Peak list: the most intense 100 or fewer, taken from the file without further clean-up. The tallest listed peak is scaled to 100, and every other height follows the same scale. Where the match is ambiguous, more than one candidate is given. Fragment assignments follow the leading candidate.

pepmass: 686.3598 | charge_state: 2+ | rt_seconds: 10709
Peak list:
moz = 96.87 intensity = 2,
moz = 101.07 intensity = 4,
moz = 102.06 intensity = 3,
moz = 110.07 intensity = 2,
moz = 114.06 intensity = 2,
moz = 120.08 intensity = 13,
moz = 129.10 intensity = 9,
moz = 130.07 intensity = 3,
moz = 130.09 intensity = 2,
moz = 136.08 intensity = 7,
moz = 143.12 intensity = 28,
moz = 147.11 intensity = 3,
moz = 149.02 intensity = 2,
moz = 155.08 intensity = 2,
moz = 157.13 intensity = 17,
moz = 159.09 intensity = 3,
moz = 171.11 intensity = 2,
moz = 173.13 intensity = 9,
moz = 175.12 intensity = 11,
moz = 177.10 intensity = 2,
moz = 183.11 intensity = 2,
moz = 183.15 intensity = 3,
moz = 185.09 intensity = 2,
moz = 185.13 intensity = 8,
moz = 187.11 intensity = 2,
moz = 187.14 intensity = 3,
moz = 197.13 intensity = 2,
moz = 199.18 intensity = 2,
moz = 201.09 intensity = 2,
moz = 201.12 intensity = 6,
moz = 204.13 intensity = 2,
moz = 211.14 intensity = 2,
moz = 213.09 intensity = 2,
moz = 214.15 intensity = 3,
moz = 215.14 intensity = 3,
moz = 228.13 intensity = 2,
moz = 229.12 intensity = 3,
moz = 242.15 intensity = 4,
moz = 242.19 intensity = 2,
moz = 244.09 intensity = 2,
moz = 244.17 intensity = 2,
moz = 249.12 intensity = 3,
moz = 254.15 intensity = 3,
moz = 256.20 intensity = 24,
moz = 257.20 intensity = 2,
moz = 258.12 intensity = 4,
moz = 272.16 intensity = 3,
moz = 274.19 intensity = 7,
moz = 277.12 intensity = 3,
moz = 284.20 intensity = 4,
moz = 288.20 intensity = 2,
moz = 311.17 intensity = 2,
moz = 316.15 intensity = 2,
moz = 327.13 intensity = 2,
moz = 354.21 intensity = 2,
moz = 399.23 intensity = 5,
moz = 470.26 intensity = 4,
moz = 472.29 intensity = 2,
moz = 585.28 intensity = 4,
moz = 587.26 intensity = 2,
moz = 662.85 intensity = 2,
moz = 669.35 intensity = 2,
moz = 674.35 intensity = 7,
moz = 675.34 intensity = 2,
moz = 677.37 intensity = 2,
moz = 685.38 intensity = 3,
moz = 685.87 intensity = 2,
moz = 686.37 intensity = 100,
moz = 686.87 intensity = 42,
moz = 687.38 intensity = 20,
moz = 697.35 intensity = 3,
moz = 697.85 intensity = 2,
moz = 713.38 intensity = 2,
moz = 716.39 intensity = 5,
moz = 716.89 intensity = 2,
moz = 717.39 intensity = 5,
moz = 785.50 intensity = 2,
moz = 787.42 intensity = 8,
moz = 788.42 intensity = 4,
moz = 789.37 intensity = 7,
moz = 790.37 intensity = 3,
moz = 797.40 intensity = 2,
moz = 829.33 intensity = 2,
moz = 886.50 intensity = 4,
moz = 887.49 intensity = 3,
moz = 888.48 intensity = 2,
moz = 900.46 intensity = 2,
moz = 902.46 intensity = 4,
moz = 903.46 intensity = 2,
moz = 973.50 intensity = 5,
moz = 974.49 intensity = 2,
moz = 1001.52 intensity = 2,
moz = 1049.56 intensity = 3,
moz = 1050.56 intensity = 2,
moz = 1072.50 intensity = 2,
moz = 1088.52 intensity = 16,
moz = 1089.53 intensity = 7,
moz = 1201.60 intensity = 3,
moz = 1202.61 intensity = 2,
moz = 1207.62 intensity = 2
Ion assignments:
mz,ion
175.12,y1
274.19,y2
674.35,y6
789.37,y7
902.46,y8
973.50,y9
1088.52,y10
1201.60,y11
171.11,b1
284.20,b2
399.23,b3
470.26,b4
143.12,a1
256.20,a2
257.20,a2 13C
790.37,y7 13C
903.46,y8 13C
1089.53,y10 13C
1202.61,y11 13C
Top hit: (+57.02)-LLDALDGLDDVR
Probability: 0.85
Mods: carbamidomethylation on the N-terminus | Formula: C58H98N16O22 | Theoretical neutral mass: 1370.7042 Da | Precursor mass error: +0.6 ppm | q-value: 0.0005 | Neutral mass: 1370.705 Da | Stretches of unproven order: G7-D10

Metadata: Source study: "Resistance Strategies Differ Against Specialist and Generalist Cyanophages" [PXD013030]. Conditions of this sample: organism: Synechococcus; treatment: cyanophage infection. Digestion enzyme: trypsin. Data were collected with HCD fragmentation on Q Exactive.